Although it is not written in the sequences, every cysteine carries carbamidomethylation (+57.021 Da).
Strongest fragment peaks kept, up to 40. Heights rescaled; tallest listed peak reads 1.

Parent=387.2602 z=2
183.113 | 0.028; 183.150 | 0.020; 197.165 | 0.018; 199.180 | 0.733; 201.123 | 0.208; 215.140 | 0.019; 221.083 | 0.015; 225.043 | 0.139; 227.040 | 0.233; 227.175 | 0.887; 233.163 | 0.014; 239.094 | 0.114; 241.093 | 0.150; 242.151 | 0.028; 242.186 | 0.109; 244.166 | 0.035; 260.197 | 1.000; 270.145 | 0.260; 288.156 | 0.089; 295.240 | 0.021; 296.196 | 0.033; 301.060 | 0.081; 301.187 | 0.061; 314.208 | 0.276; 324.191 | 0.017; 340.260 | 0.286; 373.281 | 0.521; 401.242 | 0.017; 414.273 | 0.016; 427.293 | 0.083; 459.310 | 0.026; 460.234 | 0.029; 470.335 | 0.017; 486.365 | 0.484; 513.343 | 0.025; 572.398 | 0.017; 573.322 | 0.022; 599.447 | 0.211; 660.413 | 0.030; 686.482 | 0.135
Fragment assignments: 183.113 -> internal-SL-H2O, 199.180 -> internal-LI-CO, 201.123 -> internal-SL, 227.175 -> internal-LI, 242.186 -> y_2-H2O, 260.197 -> y_2, 270.145 -> b_3-H2O, 288.156 -> b_3, 296.196 -> internal-SLI-H2O, 314.208 -> internal-SLI, 340.260 -> internal-LII, 373.281 -> y_3, 401.242 -> b_4, 427.293 -> internal-SLII, 486.365 -> y_4, 599.447 -> y_5, 686.482 -> y_6
Proposed sequence: SSLIILK
Match probability: 0.85
Other possibilities: another sequence or form - 0.15
Precursor mass error: +0.0 ppm
Intensity explained: 82%
Measured neutral mass: 772.506 Da
Order not shown by the fragments: L6-K7

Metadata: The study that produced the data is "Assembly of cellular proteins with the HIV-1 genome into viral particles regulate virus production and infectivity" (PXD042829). The sample was taken from Homo sapiens. The digestion used trypsin. Note that the instrument was Q Exactive. The software merged each recognised isotope cluster into one peak at charge 1.